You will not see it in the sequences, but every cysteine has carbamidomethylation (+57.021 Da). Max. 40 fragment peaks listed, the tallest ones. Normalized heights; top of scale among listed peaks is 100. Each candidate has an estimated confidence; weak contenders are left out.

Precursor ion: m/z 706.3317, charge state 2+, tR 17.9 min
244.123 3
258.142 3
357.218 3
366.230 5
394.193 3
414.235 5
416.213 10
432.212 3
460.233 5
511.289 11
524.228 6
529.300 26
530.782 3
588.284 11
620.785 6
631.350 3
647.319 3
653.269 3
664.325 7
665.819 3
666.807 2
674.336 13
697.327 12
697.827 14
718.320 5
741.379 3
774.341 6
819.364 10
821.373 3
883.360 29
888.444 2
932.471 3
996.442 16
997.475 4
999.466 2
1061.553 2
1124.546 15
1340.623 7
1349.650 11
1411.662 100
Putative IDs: {"ATDKITEEMM[Oxidation]AR": "50%", "ATDKITEEM[Oxidation]MAR": "45%"}
The fragments leave the site open.
Measured neutral mass: 1410.649 Da
Fragment ions, assuming the first:
b4 416.21
y4-CH4SO 460.23
b5-H2O 511.29
y4 524.23
b5 529.30
y5 653.27
parent-CH4SO(2+) 674.34
parent-H2O(2+) 697.33
parent-NH3(2+) 697.83
y6-CH4SO 718.32
b7-H2O 741.38
y7-CH4SO 819.36
y7 883.36
b8 888.44
y8 996.44
y9 1124.55
y11 1340.62
parent 1411.66

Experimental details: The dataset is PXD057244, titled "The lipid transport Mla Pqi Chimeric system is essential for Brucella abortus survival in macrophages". organism=Brucella abortus. Conditions of this sample: material: cell lysate; extract: Strep-tag affinity pull-down of MpcA (MagStrep XT beads). Digest: trypsin. Tandem mass spectra were obtained on timsTOF Pro.